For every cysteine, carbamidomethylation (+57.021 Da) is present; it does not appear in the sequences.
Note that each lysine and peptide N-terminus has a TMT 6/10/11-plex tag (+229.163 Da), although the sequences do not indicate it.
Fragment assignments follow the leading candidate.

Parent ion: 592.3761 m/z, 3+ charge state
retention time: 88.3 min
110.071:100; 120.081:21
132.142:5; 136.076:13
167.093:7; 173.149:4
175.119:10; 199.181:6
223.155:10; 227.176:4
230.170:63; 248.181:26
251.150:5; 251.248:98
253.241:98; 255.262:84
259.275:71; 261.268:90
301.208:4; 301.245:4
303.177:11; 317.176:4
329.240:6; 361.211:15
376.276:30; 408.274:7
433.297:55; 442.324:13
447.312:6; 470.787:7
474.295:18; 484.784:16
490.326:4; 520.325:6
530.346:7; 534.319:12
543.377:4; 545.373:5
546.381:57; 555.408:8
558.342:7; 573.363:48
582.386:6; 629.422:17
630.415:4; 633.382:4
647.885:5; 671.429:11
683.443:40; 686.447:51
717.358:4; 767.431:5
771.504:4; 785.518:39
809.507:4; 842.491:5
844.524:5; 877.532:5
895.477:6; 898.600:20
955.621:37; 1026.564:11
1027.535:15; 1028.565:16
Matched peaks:
376.276	y1
433.297	y2
546.381	y3
683.443	y4
361.211	b1
474.295	b2
573.363	b3
686.447	b4
785.518	b5
898.600	b6
955.621	b7
545.373	a3
110.071	imm(H)
230.170	tag ion
First choice: MIVIVLGHHLGK, probability 99%
Mods: only the fixed ones
Formula: C77[13C]8H145N19[15N]2O17S
Precursor error: +0.4 ppm
Explained intensity: 42%
Bonds covered: 11 of 11
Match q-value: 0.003
Stretches of unproven order: none

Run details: The sample was prepared from Mus musculus. Recorded for this sample: material: small intestinal organoids. The enzyme used for digestion was trypsin. Instrument = Orbitrap Exploris 480.